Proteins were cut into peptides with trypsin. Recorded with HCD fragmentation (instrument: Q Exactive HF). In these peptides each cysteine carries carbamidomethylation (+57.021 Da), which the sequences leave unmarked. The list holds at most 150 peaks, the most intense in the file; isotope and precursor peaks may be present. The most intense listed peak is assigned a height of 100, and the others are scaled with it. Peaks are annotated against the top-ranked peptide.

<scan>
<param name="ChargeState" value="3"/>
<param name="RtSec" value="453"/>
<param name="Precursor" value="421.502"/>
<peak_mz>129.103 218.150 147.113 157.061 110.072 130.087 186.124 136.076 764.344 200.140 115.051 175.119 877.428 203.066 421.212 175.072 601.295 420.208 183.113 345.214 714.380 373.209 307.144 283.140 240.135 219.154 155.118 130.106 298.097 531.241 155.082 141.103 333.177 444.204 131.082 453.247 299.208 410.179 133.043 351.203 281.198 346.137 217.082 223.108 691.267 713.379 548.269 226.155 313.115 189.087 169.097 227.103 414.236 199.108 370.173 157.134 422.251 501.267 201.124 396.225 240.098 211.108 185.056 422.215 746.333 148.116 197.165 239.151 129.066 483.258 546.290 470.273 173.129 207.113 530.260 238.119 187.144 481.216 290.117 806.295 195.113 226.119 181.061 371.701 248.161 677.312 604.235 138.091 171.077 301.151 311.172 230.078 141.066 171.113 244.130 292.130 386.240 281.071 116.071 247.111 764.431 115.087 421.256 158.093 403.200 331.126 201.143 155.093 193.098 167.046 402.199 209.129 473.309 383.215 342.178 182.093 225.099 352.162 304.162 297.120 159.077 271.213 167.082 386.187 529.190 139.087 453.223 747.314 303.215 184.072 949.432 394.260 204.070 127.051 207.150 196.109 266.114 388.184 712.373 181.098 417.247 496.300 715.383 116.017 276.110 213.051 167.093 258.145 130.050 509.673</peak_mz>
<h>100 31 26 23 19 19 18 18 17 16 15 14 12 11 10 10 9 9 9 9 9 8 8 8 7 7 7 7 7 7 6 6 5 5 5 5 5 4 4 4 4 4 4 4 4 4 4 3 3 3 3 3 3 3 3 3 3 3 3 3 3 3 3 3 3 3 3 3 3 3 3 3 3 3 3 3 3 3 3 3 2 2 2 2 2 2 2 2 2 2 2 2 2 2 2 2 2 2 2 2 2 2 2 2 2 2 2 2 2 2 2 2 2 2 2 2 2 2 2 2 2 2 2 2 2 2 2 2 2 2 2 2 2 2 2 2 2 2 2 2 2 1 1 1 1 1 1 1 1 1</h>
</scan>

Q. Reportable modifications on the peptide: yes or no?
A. No, none.

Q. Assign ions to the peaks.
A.
| m/z | ion |
|---|---|
| 110.072 | imm. H |
| 129.103 | y1-H2O |
| 130.087 | y1-NH3 |
| 130.106 | y1-H2O+i |
| 133.043 | imm. C(cam) |
| 147.113 | y1 |
| 148.116 | y1+i |
| 200.140 | a2 |
| 201.143 | a2+i |
| 211.108 | b2-NH3 |
| 290.117 | y2-NH3 |
| 307.144 | y2 |
| 342.178 | b3 |
| 346.137 | y5²⁺ |
| 444.204 | y3 |
| 509.673 | y8-NH3²⁺ |
| 604.235 | y4 |
| 691.267 | y5 |
| 806.295 | y6 |

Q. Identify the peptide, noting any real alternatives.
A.
* NLNDDSCHCK [high, 99%]
Likely co-fragmented peptide: SDGKISEQSDAK (3+, m/z 422.21): b2 203.066, y2 218.150, y3 333.177, b4 388.184, y4 420.208, b5 501.267, y5 548.269, y6 677.312, y7 764.344, y8 877.428